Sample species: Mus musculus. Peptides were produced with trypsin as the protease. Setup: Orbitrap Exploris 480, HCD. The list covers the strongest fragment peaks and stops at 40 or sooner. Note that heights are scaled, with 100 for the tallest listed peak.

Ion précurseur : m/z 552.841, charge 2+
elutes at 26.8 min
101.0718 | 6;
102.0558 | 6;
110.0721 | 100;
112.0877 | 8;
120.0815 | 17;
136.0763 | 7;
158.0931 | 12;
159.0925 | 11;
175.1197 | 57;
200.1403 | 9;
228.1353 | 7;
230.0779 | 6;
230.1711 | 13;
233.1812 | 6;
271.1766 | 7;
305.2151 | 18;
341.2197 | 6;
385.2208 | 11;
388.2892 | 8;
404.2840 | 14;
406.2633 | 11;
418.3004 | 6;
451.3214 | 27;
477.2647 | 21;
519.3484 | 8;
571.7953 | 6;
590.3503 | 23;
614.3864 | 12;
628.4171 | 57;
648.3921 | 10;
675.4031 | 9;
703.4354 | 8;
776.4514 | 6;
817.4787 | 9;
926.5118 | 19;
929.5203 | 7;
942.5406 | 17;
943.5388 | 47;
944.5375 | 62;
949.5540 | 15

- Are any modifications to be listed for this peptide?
  Yes, as follows: a TMTpro tag on the N-terminus.

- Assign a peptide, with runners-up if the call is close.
  (tmtpro)-GDLINLR, 95%

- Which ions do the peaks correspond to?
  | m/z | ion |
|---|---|
| 112.0877 | imm R-NH3 |
| 158.0931 | y1-NH3 |
| 175.1197 | y1 |
| 271.1766 | y2-NH3 |
| 305.2151 | cleaved tag |
| 341.2197 | int(LIN) |
| 385.2208 | y3-NH3 |
| 477.2647 | b2 |
| 590.3503 | b3 |
| 628.4171 | y5 |
| 703.4354 | b4 |
| 817.4787 | b5 |

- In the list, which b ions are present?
  b2, b3, b4 and b5.

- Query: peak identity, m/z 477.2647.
  It is b2 at m/z 477.2647: the first 2 residues (GD), charge 1+.

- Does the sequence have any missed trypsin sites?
  None present.

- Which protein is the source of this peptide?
  Ecto-ADP-ribosyltransferase 4 (Art4, Q9CRA0), residues 243 to 249.